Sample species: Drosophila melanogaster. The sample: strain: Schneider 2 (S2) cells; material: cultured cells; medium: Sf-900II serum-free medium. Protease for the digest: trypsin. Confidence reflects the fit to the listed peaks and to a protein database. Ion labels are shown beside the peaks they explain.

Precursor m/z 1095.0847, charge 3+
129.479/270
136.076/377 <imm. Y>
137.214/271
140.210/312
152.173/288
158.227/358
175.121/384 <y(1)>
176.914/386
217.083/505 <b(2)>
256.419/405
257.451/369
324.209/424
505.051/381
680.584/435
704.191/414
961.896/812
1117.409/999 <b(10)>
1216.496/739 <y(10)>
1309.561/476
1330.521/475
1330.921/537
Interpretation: SEPDYSEDHGDAAGDAEGTYVEDDTYGDM[+15.9949]R
Chance of being right: 60%
Also possible: none of these (prob. 40%)